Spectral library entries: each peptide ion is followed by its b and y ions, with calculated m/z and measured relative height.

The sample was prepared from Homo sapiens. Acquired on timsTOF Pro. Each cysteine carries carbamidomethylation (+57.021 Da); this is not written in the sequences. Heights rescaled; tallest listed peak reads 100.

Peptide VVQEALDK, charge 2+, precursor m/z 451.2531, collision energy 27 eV
(262.140,43) [y2];
(375.224,20) [y3];
(446.261,47) [y4];
(527.282,24) [b5];
(575.304,100) [y5];
(703.362,59) [y6];
(802.430,38) [y7]

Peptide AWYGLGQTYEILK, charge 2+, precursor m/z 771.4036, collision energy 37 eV
(478.208,100) [b4];
(648.314,51) [b6];
(766.435,84) [y6];
(877.420,71) [b8];
(951.515,7) [y8];
(1121.620,78) [y10];
(1284.683,21) [y11]

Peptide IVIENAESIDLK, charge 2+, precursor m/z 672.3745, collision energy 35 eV
(260.197,94) [y2];
(455.286,98) [b4];
(575.340,71) [y5];
(704.383,62) [y6];
(775.420,58) [y7];
(889.463,100) [y8];
(1018.505,43) [y9];
(1131.589,73) [y10];
(1230.658,90) [y11]

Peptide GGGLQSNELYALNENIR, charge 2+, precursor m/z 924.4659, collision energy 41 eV
(285.156,60) [b4];
(288.203,73) [y2];
(413.214,69) [b5];
(500.246,76) [b6];
(614.289,45) [b7];
(645.331,100) [y5];
(743.332,62) [b8];
(758.416,72) [y6];
(829.453,75) [y7];
(992.516,51) [y8];
(1019.479,62) [b10];
(1105.600,49) [y9];
(1203.600,56) [b12];
(1234.643,46) [y10];
(1348.686,51) [y11]

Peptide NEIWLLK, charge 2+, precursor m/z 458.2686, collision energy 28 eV
(244.093,81) [b2];
(260.197,100) [y2];
(357.177,61) [b3];
(373.281,47) [y3];
(559.360,57) [y4];
(656.340,25) [b5];
(672.444,58) [y5];
(801.487,40) [y6]

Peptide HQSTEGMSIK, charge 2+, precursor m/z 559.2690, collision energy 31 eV
(260.197,38) [y2];
(266.125,100) [b2];
(347.229,50) [y3];
(454.204,57) [b4];
(478.269,46) [y4];
(535.291,41) [y5];
(583.247,36) [b5];
(640.269,28) [b6];
(664.333,44) [y6];
(765.381,40) [y7];
(771.309,37) [b7];
(852.413,46) [y8];
(858.341,46) [b8];
(980.472,21) [y9]

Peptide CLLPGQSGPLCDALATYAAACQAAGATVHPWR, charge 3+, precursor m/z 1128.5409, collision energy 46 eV
(274.122,50) [b2];
(387.206,100) [b3];
(458.251,56) [y3];
(541.280,40) [b5];
(597.312,90) [y11++];
(669.339,60) [b6];
(712.846,89) [y13++];
(756.371,27) [b7];
(795.426,49) [y6];
(813.392,58) [b8];
(865.415,62) [y16++];
(994.522,26) [y9];
(1065.559,64) [y10];
(1101.031,17) [y21++];
(1314.626,49) [y25++];
(1499.208,15) [y29++]

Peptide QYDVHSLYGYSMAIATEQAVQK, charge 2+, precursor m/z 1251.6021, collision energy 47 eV
(374.240,86) [y3];
(407.156,100) [b3];
(506.225,65) [b4];
(643.283,71) [b5];
(730.315,59) [b6];
(874.463,40) [y8];
(1058.584,56) [y10];
(1226.548,29) [b10];
(1699.778,10) [b15]

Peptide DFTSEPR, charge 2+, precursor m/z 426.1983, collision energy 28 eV
(263.103,77) [b2];
(272.172,75) [y2];
(451.182,16) [b4];
(488.246,52) [y4];
(580.225,72) [b5];
(589.294,100) [y5];
(736.362,50) [y6]

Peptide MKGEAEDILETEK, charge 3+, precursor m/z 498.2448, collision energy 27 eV
(317.164,34) [b3];
(377.203,17) [y3];
(446.207,26) [b4];
(506.246,38) [y4];
(517.244,38) [b5];
(524.264,28) [y9++];
(609.290,20) [b11++];
(619.330,100) [y5];
(646.286,24) [b6];
(732.414,50) [y6];
(761.313,63) [b7];
(847.441,33) [y7];
(874.398,69) [b8]

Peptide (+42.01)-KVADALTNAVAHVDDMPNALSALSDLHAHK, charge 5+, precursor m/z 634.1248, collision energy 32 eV
(539.786,100) [y10++];
(596.328,73) [y11++];
(720.379,42) [y6];
(737.394,51) [y14++];
(741.414,29) [b7];
(807.411,54) [y7];
(920.495,38) [y8];
(967.475,75) [y18++];
(991.532,17) [y9];
(1071.523,21) [y20++];
(1078.564,48) [y10]

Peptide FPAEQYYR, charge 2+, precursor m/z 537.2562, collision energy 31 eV
(316.166,17) [b3];
(338.182,16) [y2];
(501.246,20) [y3];
(573.267,17) [b5];
(629.304,15) [y4];
(736.330,17) [b6];
(758.347,66) [y5];
(829.384,100) [y6];
(926.437,58) [y7]

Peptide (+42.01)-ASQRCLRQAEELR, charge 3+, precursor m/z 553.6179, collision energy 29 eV
(309.166,88) [y5++];
(329.146,85) [b3];
(417.246,95) [y3];
(485.247,44) [b4];
(617.325,65) [y5];
(686.325,100) [b11++];
(745.384,84) [y6];
(758.361,82) [b6]

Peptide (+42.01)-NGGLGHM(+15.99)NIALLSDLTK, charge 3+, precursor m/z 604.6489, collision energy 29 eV
(361.245,36) [y3];
(476.271,34) [y4];
(563.304,87) [y5];
(625.322,42) [b12++];
(676.388,100) [y6];
(789.472,42) [y7];
(833.417,19) [b16++];
(839.346,75) [b8];
(860.509,73) [y8];
(973.593,28) [y9];
(1087.636,47) [y10]